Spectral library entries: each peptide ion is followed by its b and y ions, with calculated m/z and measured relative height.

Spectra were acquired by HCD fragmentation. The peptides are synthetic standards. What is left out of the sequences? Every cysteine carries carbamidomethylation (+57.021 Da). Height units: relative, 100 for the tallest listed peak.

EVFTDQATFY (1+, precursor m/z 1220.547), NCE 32
229.118,100% [b2]
329.150,23% [y2]
376.187,60% [b3]
430.197,12% [y3]
477.234,27% [b4]
592.261,26% [b5]
720.320,18% [b6]
791.357,21% [b7]
892.405,8% [b8]

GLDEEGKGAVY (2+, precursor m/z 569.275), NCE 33
171.113,48% [b2]
182.081,100% [y1]
281.150,17% [y2]
286.140,26% [b3]
537.303,7% [y5]
544.225,5% [b5]
594.325,30% [y6]
601.246,4% [b6]
723.367,19% [y7]
729.341,6% [b7]
786.363,38% [b8]
852.410,14% [y8]
857.400,60% [b9]
956.468,26% [b10]
967.437,33% [y9]

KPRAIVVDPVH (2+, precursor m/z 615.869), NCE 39
156.077,100% [y1]
255.145,5% [y2]
333.227,1% [b6^2+]
352.198,9% [y3]
382.256,2% [b3]
440.274,2% [b8^2+]
566.377,1% [b5]
665.446,2% [b6]
764.514,2% [b7]
879.541,17% [b8]
976.594,1% [b9]
1075.662,1% [b10]

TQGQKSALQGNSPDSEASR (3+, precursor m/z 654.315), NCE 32
175.119,4% [y1]
230.114,38% [b2]
262.151,4% [y2]
287.135,4% [b3]
333.188,8% [y3]
381.175,47% [y7^2+]
407.725,3% [b8^2+]
415.194,6% [b4]
424.691,13% [y8^2+]
462.231,5% [y4]
471.754,6% [b9^2+]
500.265,5% [b10^2+]
543.289,3% [b5]
549.263,27% [y5]
557.286,1% [b11^2+]
574.252,4% [y11^2+]
600.802,12% [b12^2+]
630.321,2% [b6]
664.290,16% [y6]
666.313,3% [y13^2+]
701.358,11% [b7]
761.342,100% [y7]
773.876,3% [y15^2+]
814.442,19% [b8]
848.374,26% [y8]
850.398,2% [b17^2+]
866.416,26% [y17^2+]
942.500,8% [b9]
962.417,10% [y9]
999.522,5% [b10]
1019.439,30% [y10]
1113.565,3% [b11]
1147.497,5% [y11]
1200.597,3% [b12]
1418.651,2% [y14]

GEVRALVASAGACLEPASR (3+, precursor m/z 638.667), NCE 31
175.119,10% [y1]
187.071,2% [b2]
215.624,6% [y4^2+]
262.151,4% [y2]
333.188,5% [y3]
363.219,2% [b7^2+]
398.737,6% [b8^2+]
416.703,11% [y7^2+]
430.241,100% [y4]
442.241,8% [b4]
442.253,8% [b9^2+]
477.772,4% [b10^2+]
506.283,17% [b11^2+]
541.801,5% [b12^2+]
559.283,59% [y5]
621.817,3% [b13^2+]
626.362,12% [b6]
672.367,57% [y6]
725.430,20% [b7]
796.468,22% [b8]
832.398,57% [y7]
864.465,2% [y17^2+]
883.500,22% [b9]
903.435,14% [y8]
954.537,13% [b10]
960.457,36% [y9]
1011.558,17% [b11]
1031.494,6% [y10]
1082.595,23% [b12]
1118.526,6% [y11]
1242.626,6% [b13]

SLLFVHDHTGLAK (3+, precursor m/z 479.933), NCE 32
147.113,57% [y1]
201.123,88% [b2]
218.150,20% [y2]
314.207,10% [b3]
439.728,100% [y8^2+]
489.262,41% [y9^2+]
554.283,8% [b10^2+]
562.796,70% [y10^2+]
619.338,79% [y11^2+]
626.362,26% [y6]
741.389,43% [y7]
878.448,41% [y8]
977.516,12% [y9]